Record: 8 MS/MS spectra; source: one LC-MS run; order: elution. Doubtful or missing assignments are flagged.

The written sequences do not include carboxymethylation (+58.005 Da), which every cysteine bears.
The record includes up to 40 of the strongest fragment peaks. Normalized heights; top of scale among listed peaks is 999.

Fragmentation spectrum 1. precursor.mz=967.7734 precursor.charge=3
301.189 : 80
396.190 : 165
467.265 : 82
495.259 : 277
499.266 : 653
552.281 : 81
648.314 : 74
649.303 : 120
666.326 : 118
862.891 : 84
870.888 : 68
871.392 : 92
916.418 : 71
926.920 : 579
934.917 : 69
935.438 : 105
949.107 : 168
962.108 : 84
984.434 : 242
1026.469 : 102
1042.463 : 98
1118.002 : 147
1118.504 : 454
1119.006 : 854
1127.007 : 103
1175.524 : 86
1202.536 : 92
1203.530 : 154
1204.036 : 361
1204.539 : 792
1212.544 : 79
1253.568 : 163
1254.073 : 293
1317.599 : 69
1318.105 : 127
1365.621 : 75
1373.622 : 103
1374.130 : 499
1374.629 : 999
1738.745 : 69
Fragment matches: b5 = 396.190; a6 = 467.265; b6 = 495.259; y5 = 499.266; b7 = 552.281; b8-H2O = 648.314; b8-NH3 = 649.303; b8 = 666.326; y18²⁺ = 862.891; y9 = 871.392; y30³⁺ = 916.418; y20²⁺ = 926.920; precursor-NH3³⁺ = 962.108; y11 = 1042.463; y24²⁺ = 1118.504; y24²⁺ M+1 = 1119.006; y25²⁺ = 1175.524; y26²⁺ = 1204.036; y26²⁺ M+1 = 1204.539; y27²⁺ = 1253.568; y27²⁺ M+1 = 1254.073; y29²⁺ = 1317.599; y29²⁺ M+1 = 1318.105; y30-NH3²⁺ = 1365.621; y30²⁺ = 1374.130; y30²⁺ M+1 = 1374.629
Hits:
1. GPP(+15.99)GAVGNP(+15.99)GVNGAPGEAGRDGNP(+15.99)GSDGPP(+15.99)GR [less likely]
2. GPP(+15.99)GAVGNPGVNGAP(+15.99)GEAGRDGNP(+15.99)GSDGPP(+15.99)GR [less likely]
Localization is not certain.

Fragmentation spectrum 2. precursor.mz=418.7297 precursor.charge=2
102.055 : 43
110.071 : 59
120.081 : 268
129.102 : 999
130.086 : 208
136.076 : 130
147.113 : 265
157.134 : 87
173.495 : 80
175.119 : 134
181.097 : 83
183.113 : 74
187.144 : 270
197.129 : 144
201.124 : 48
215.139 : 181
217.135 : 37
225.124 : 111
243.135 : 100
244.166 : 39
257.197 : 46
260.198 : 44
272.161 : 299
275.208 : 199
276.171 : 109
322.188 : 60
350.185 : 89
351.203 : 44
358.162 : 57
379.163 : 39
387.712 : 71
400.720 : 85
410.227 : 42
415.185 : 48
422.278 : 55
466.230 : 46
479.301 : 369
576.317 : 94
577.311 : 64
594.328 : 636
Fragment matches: a1 = 102.055; F immonium = 120.081; y1-H2O = 129.102; y1-NH3 = 130.086; y1 = 147.113; a2 = 215.139; b2-H2O = 225.124; b2 = 243.135; y2-H2O = 257.197; y2 = 275.208; internal-FK = 276.171; b3 = 358.162; b4 = 415.185; y3 = 422.278; y4 = 479.301; y5-H2O = 576.317; y5 = 594.328
Hits:
1. (+27.99)-TLDGFKK [more likely than not]
2. T(+27.99)LDGFKK [less likely]
Localization is not certain.

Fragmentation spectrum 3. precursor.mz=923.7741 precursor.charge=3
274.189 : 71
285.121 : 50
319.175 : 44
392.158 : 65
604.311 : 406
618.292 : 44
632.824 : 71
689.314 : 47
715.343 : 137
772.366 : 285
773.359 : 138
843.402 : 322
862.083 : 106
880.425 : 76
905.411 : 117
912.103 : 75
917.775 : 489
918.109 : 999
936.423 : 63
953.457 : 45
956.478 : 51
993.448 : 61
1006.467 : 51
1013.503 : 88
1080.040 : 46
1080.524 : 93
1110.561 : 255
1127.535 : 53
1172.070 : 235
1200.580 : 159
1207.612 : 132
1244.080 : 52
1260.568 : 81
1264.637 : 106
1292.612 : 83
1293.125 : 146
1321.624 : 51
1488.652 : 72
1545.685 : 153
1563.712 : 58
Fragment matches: y3 = 319.175; y13²⁺ = 604.311; y6 = 618.292; y14²⁺ = 632.824; y7 = 715.343; y8 = 772.366; y9 = 843.402; y28³⁺ = 862.083; y19²⁺ = 880.425; precursor-H2O³⁺ = 917.775; precursor-NH3³⁺ = 918.109; b10-NH3 = 936.423; b10 = 953.457; y10 = 956.478; b11-NH3 = 993.448; y11 = 1013.503; y23²⁺ = 1080.040; y12 = 1110.561; y25²⁺ = 1172.070; y26²⁺ = 1200.580; y13 = 1207.612; y27²⁺ = 1244.080; b14-NH3 = 1260.568; y14 = 1264.637; y28²⁺ = 1292.612; y28²⁺ M+1 = 1293.125; b16-NH3 = 1488.652; b17-NH3 = 1545.685
Hits:
1. QGPSGPSGERGPP(+15.99)GPMGPPGLAGPP(+15.99)GESGR [more likely than not]

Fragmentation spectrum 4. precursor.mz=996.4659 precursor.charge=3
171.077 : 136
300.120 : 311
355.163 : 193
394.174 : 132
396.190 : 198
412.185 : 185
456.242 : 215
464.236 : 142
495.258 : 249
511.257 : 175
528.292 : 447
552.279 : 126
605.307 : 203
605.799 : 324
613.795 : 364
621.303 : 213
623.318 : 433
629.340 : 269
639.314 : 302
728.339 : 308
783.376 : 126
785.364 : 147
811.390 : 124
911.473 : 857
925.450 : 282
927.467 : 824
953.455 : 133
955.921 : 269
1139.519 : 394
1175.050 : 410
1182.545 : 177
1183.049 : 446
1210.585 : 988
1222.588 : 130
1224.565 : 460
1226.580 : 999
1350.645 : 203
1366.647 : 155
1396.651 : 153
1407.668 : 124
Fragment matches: internal-P(+15.99)G = 171.077; internal-GEP(+15.99) = 300.120; internal-PAGE = 355.163; b5 = 396.190; y10²⁺ = 464.236; b6 = 495.258; y6 = 528.292; b7 = 552.279; b8-H2O = 605.307; y13²⁺ = 613.795; b8 = 623.318; y7 = 629.340; y10 = 927.467; y25²⁺ = 1183.049; b14 = 1222.588; y13 = 1226.580; b15 = 1350.645; b16 = 1407.668
Hits:
1. GPP(+15.99)GAVGAP(+15.99)GPQGFQGPAGEP(+15.99)GEP(+15.99)GQTGPAGAR [less likely]
2. GPP(+15.99)GAVGAP(+15.99)GPQGFQGP(+15.99)AGEPGEP(+15.99)GQTGPAGAR [less likely]
3. GPP(+15.99)GAVGAP(+15.99)GPQGFQGP(+15.99)AGEP(+15.99)GEPGQTGPAGAR [less likely]
Localization is not certain.

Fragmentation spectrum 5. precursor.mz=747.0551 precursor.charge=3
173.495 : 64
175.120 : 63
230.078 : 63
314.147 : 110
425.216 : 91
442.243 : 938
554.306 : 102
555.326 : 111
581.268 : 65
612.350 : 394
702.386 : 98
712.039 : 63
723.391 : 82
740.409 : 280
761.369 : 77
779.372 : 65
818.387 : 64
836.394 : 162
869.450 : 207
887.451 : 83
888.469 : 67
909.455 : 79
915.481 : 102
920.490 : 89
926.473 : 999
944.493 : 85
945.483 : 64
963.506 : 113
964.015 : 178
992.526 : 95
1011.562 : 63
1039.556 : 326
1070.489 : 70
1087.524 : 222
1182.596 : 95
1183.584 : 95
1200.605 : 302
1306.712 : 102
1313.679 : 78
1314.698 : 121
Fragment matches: y1 = 175.120; b4 = 314.147; y4-NH3 = 425.216; y4 = 442.243; y5 = 555.326; b7 = 581.268; y6 = 612.350; y14²⁺ = 702.386; y7 = 740.409; b9-H2O = 761.369; b9 = 779.372; b10-H2O = 818.387; b10 = 836.394; y8 = 869.450; y9-NH3 = 909.455; y9 = 926.473; y20²⁺ = 963.506; y20²⁺ M+1 = 964.015; y10 = 1039.556; b13-NH3 = 1070.489; b13 = 1087.524; b14-H2O = 1182.596; b14-NH3 = 1183.584; b14 = 1200.605; y13 = 1306.712; b15 = 1313.679
Hits:
1. GAQGPP(+15.99)GPTGPPGLIGEQGIP(+15.99)GPR [more likely than not]

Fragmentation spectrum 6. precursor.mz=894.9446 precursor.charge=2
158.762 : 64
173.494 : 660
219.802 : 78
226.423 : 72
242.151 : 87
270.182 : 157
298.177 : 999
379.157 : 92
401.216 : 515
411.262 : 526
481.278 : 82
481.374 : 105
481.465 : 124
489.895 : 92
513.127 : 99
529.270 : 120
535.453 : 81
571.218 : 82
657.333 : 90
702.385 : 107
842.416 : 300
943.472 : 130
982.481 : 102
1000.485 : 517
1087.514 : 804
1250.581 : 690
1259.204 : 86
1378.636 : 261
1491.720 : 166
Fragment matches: internal-LQ = 242.151; a3 = 270.182; b3 = 298.177; y3 = 401.216; b4 = 411.262; y4 = 529.270; y5 = 657.333; b6 = 702.385; y7 = 842.416; y8 = 943.472; y9-H2O = 982.481; y9 = 1000.485; y10 = 1087.514; y11 = 1250.581; y12 = 1378.636; y13 = 1491.720
Hits:
1. (+27.99)-VAVLQYSGTGQQQPER [highly likely]
Modifications: formylation on the N-terminus; Matched intensity: 76%

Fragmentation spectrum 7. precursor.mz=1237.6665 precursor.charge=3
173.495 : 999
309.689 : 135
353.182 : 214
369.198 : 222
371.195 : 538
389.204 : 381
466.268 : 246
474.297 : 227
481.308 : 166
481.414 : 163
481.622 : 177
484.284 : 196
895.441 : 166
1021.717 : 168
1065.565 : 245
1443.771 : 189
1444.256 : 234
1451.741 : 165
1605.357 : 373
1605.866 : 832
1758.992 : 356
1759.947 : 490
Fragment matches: y3 = 369.198; b4-H2O = 371.195; b4 = 389.204; b5-H2O = 484.284; y8 = 895.441; y26²⁺ = 1443.771; y29²⁺ = 1605.357; b15-NH3 = 1605.866; y16 = 1759.947
Hits:
1. LSSTIPLLNDIVDLQITDPQ(+0.98)LLELGLVQSPDGHR [about even]

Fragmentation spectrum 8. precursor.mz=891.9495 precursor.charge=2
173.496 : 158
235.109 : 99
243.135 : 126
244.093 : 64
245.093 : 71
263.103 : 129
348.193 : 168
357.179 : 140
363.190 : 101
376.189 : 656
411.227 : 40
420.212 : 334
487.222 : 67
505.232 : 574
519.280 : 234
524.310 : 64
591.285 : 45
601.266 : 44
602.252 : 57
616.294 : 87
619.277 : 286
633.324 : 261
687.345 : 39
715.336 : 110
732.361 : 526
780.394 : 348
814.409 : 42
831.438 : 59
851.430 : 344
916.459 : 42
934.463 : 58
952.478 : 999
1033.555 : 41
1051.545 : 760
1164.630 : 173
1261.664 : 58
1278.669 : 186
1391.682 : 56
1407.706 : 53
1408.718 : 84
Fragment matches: a2 = 235.109; internal-LE = 243.135; internal-EN = 244.093; b2-H2O = 245.093; b2 = 263.103; a3 = 348.193; internal-LEN = 357.179; y3 = 363.190; b3 = 376.189; y4 = 420.212; b4-H2O = 487.222; b4 = 505.232; y5 = 519.280; a5 = 591.285; b5-H2O = 601.266; b5-NH3 = 602.252; y6-NH3 = 616.294; b5 = 619.277; y6 = 633.324; b6-NH3 = 715.336; b6 = 732.361; y7 = 780.394; b7-NH3 = 814.409; y8 = 851.430; y9-H2O = 934.463; y9 = 952.478; y10 = 1051.545; y11 = 1164.630; y12 = 1278.669
Hits:
1. (+27.99)-SFLENLVTAFNVGSEK [more likely than not]
2. S(+27.99)FLENLVTAFNVGSEK [less likely]
Localization is not certain.

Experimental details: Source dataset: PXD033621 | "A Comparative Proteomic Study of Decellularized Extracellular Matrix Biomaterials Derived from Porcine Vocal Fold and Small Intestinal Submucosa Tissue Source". The sample material stems from Sus scrofa. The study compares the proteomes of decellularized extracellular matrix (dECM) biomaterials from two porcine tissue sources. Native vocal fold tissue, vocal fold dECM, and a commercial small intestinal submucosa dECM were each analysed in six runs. Proteolysis: trypsin. These spectra were measured on Orbitrap Fusion.